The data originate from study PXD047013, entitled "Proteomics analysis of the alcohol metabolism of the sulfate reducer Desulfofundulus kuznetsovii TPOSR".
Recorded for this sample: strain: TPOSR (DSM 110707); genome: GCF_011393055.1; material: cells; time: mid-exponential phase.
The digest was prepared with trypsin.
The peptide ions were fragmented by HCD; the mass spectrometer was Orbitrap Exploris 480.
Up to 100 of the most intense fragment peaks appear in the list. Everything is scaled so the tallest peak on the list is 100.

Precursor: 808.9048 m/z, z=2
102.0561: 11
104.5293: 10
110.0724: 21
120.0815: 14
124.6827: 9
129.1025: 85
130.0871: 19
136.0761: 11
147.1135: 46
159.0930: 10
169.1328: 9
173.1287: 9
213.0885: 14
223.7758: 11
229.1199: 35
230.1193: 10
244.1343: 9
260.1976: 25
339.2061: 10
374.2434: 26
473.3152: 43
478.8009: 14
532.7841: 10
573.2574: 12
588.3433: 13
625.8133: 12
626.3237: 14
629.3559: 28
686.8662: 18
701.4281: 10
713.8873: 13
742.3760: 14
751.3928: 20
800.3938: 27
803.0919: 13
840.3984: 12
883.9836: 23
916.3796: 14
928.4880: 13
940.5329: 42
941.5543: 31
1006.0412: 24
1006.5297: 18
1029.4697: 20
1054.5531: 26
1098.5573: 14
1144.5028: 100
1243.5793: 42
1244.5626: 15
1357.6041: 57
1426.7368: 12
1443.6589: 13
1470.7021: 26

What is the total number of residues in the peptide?
Residues: 13.

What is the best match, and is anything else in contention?
DEDWDRVLDVNLK
Chance of being right: 99%

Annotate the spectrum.
E immonium (102.0561), y1-H2O (129.1025), y1-NH3 (130.0871), y1 (147.1135), W immonium (159.0930), int LD (229.1199), y2 (260.1976), y3 (374.2434), y4 (473.3152), y8++ (478.8009), y5 (588.3433), y10++ (629.3559), y11++ (686.8662), y6 (701.4281), y12-H2O++ (742.3760), y12++ (751.3928), parent-NH3++ (800.3938), b7 (916.3796), b8 (1029.4697), b9 (1144.5028), b10 (1243.5793), b11 (1357.6041), b12 (1470.7021)

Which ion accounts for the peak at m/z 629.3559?
m/z 629.3559: y10++, the last 10 residues (WDRVLDVNLK), charge 2+.

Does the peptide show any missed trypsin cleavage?
The missed-cleavage count is 1, with no cut after R6.

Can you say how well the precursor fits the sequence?
The calculated m/z comes out at 808.8994, for an error of +6.7 ppm.